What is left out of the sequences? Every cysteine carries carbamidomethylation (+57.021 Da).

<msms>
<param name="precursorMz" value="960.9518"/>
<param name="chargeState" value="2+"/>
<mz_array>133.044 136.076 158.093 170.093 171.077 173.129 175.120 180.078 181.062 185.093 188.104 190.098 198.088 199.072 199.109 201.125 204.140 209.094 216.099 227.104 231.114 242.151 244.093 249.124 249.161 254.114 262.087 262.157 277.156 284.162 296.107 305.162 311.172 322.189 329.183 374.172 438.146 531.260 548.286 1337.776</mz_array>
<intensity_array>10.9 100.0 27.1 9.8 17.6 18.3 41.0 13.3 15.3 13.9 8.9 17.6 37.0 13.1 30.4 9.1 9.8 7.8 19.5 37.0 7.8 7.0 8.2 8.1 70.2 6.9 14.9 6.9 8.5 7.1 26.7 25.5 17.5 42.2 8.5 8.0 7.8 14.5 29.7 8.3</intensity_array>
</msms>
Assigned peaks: 133.044 (imm. C(cam)) | 136.076 (imm. Y) | 158.093 (y1-NH3) | 173.129 (SL-CO internal) | 175.120 (y1) | 188.104 (QS-CO internal) | 198.088 (QS-H2O internal) | 199.109 (EP-CO internal) | 201.125 (SL internal) | 209.094 (EP-H2O internal) | 216.099 (QS internal) | 227.104 (EP internal) | 242.151 (IQ internal) | 244.093 (NE internal) | 249.161 (a2) | 262.087 (TC internal) | 277.156 (b2) | 305.162 (y2-NH3) | 311.172 (IQS-H2O internal) | 322.189 (y2) | 329.183 (IQS internal) | 374.172 (PEF internal) | 438.146 (CYN internal) | 531.260 (y4-NH3) | 548.286 (y4)
Match: YIQSLTTCYNEPEFR, 90%
PTMs: only the fixed ones
Molecular formula: C85H125N21O28S
Calculated monoisotopic mass: 1919.8724 Da
Precursor error: +8.7 ppm
Matched intensity: 77%
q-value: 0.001
Observed mass: 1919.889 Da
Order not shown by the fragments: Y1-I2, Q3-E11, P12-E13

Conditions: In terms of species, the sample is from Mytilus galloprovincialis. The sample: material: digestive gland. Digestion of the proteins employed trypsin. Recorded on LTQ Orbitrap Velos.